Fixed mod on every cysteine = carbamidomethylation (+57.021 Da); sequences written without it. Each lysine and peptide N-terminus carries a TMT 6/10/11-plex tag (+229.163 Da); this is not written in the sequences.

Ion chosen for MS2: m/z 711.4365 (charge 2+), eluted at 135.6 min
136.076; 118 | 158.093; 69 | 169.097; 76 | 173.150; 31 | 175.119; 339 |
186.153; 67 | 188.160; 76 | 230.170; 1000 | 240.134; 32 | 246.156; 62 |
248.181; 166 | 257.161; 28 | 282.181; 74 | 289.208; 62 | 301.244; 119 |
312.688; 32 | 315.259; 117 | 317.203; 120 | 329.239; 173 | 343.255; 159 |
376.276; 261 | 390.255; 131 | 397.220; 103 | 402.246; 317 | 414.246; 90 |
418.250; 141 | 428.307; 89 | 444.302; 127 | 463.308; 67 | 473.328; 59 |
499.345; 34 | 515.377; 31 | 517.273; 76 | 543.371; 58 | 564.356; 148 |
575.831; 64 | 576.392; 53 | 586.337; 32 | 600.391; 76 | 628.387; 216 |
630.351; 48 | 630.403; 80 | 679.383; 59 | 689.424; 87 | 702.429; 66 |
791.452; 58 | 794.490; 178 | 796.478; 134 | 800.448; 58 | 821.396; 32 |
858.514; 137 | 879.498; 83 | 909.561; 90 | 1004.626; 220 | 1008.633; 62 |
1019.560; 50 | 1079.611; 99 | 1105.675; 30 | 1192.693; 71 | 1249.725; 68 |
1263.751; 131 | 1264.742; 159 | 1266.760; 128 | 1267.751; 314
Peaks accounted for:
m/z 175.119: y1 +R
m/z 246.156: y2 +A
m/z 414.246: y4 +PA
m/z 794.490: y8
m/z 1004.626: y10 +PL
m/z 317.203: b1 +S
m/z 418.250: b2 +T
m/z 628.387: b4 +PL
m/z 796.478: b6 +PA
m/z 909.561: b7 +I
m/z 1008.633: b8 +V
m/z 1105.675: b9 +P
m/z 158.093: y1-NH3
m/z 397.220: y4-NH3
m/z 289.208: a1
m/z 390.255: a2
m/z 600.391: a4
m/z 702.429: p-H2O²⁺
m/z 240.134: internal PAA
m/z 282.181: internal LPA
m/z 230.170: tag ion
Assignment: STPLPAIVPAAR
Probability correct: 99%
PTMs: only the fixed ones; Intensity explained: 44%; Bonds covered: 9 of 11; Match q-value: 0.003; Protein match: Acyl-protein thioesterase 1 (LYPLA1, O75608); Peptide ends: one end was not made by the enzyme; Residues the ladder does not order: P3-L4, P5-A6

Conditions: The origin of the sample is Homo sapiens. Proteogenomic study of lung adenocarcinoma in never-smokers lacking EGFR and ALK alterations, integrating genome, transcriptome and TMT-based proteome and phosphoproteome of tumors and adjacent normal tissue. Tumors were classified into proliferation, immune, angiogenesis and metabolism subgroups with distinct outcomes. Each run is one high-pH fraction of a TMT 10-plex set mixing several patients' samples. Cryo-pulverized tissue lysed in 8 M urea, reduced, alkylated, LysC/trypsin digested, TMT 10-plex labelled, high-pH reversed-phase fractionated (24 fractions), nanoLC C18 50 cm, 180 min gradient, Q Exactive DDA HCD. The sample: material: lung tissue; clinical group: never-smoker lung adenocarcinoma without EGFR or ALK alteration; extract: tryptic peptides, high-pH reversed-phase fraction, global proteome; fraction: 10. Proteolysis: trypsin. These are HCD spectra acquired on Q Exactive.